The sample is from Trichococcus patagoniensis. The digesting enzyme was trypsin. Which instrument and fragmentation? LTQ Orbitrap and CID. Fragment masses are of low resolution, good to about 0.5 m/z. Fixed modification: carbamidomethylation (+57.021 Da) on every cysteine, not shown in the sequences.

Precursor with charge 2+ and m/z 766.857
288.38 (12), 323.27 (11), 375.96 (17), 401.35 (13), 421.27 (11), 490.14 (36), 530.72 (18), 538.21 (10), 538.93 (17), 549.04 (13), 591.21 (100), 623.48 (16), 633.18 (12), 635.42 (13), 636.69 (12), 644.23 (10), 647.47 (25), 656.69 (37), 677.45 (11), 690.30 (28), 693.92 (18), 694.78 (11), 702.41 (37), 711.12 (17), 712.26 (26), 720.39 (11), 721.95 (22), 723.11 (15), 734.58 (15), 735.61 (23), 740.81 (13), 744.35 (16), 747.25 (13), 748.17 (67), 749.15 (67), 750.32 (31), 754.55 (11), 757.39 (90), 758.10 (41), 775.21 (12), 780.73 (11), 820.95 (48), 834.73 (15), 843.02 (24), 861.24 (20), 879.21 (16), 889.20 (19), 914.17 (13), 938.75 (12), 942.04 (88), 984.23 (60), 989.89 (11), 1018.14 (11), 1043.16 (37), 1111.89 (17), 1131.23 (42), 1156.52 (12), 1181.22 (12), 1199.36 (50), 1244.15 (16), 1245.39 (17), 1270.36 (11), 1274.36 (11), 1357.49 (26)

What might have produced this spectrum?
GYLSQYMVTNNDK
Chance of being right: 99%

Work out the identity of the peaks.
375.96 = y3, 421.27 = b4, 490.14 = y4, 549.04 = b5, 591.21 = y5, 656.69 = y11^2, 690.30 = y6, 712.26 = b6, 757.39 = parent-18^2, 820.95 = y7, 843.02 = b7, 942.04 = b8, 984.23 = y8, 1043.16 = b9, 1199.36 = y10

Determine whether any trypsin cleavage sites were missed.
No.

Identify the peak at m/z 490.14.
The m/z 490.14 peak is y4, meaning the last 4 residues (NNDK), charge 1+.